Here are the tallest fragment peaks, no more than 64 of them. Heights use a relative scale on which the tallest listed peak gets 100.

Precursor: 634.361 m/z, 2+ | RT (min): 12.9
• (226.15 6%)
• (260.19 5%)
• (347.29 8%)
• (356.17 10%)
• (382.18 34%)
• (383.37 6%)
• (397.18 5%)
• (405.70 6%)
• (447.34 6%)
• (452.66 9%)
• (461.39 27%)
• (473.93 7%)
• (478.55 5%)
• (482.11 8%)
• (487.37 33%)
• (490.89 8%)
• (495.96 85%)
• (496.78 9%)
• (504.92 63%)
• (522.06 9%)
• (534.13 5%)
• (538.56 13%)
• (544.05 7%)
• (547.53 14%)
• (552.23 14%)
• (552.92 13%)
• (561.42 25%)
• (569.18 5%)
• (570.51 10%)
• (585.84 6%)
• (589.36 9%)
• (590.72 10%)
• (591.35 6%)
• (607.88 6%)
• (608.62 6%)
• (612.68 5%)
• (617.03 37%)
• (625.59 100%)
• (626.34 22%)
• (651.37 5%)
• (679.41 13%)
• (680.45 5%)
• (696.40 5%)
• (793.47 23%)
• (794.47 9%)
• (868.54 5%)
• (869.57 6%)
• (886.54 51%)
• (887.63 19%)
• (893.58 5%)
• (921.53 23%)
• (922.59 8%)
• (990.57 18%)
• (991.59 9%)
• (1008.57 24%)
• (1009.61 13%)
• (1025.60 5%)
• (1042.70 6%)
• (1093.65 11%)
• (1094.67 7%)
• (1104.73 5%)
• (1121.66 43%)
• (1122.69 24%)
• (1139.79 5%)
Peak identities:
260.19	y2
347.29	y3
589.36	y5
886.54	y8
1042.70	y9
522.06	y9²⁺
585.84	y10²⁺
226.15	b2
382.18	b3
679.41	b6
793.47	b7
921.53	b8
1008.57	b9
504.92	b9²⁺
1121.66	b10
561.42	b10²⁺
868.54	y8-H2O
869.57	y8-NH3
1025.60	y9-NH3
990.57	b9-H2O
1104.73	b10-NH3
893.58	a8
1093.65	a10
461.39	b4-H2O or b8²⁺
625.59	prec-H2O²⁺
626.34	prec-NH3²⁺
383.37	b3+i
680.45	b6+i
794.47	b7+i
887.63	y8+i
922.59	b8+i
991.59	b9-H2O+i
1009.61	b9+i
1122.69	b10+i
Proposed sequence: PQRPSLNQSIK (prob. 0.99)
Formula: C54H94N18O17 | Matched intensity: 64% | Cleavages seen: 8 of 10 | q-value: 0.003 | Species: Bacillus subtilis

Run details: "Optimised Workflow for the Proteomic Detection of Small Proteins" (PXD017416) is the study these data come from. The sample is from Bacillus subtilis subsp. subtilis str. 168. Experimental condition: strain: 168 trp+; material: cells (intracellular proteins); extract: Lys-C digest; method: LTQ Orbitrap Elite, CID. Fragmentation used: CID. MS2 resolution: low (0.5 m/z tolerance).